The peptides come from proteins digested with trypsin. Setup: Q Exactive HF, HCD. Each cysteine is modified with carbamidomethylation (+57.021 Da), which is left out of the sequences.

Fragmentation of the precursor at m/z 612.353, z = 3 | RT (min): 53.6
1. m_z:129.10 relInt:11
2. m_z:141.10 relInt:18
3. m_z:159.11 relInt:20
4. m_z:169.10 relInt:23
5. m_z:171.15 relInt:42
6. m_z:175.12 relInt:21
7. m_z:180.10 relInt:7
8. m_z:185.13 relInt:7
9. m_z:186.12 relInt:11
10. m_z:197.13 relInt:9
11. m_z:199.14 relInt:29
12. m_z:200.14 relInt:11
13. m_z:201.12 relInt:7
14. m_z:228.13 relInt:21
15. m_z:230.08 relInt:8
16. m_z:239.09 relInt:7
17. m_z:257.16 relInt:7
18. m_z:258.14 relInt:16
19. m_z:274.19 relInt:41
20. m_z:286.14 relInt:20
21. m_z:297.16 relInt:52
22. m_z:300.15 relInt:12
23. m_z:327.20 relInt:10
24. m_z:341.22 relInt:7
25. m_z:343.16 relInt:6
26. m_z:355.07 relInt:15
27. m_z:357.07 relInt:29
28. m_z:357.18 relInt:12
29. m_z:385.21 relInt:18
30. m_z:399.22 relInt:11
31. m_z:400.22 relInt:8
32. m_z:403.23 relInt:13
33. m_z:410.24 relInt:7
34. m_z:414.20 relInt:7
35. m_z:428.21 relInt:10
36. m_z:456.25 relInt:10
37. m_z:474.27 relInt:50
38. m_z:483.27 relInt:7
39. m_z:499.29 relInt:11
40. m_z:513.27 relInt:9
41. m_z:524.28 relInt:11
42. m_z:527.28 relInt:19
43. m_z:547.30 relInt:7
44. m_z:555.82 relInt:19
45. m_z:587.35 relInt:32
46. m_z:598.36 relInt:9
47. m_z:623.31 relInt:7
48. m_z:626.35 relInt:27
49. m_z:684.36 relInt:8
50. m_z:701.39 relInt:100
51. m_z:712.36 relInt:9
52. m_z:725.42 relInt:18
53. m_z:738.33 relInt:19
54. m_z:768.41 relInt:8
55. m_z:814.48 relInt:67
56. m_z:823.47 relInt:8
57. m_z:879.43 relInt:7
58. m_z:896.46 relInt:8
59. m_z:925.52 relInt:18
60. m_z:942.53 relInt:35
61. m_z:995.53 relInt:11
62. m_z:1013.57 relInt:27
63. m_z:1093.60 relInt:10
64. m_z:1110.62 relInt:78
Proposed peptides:
1. VVAN(deam)IAGVPAQINIAEVR - 0.98
PTMs: deamidation on N4 | Chemical formula: C81H139N23O25 | Theoretical neutral mass: 1834.0312 Da | Bond coverage: 13 of 17 | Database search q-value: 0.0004 | Neutral mass: 1834.037 Da | Order taken from the database: A3-N4, I5-G7
Marked peaks:
- 141.10: PA-CO internal
- 169.10: PA internal
- 171.15: a2
- 175.12: y1
- 185.13: IA internal
- 197.13: VP internal
- 199.14: b2
- 200.14: IN-CO internal
- 228.13: IN internal
- 257.16: y2-NH3
- 274.19: y2
- 286.14: VAN(deam) internal
- 297.16: PAQ internal
- 300.15: AN(deam)I internal
- 341.22: INI internal
- 357.18: N(deam)IAG internal
- 385.21: b4
- 399.22: VAN(deam)I internal
- 403.23: y3
- 474.27: y4
- 524.28: PAQIN internal
- 547.30: y10-NH3++
- 555.82: y10++
- 587.35: y5
- 598.36: a7
- 626.35: b7
- 684.36: y6-NH3
- 701.39: y6
- 725.42: b8
- 814.48: y7
- 925.52: y8-NH3
- 942.53: y8
- 1013.57: y9
- 1093.60: y10-NH3
- 1110.62: y10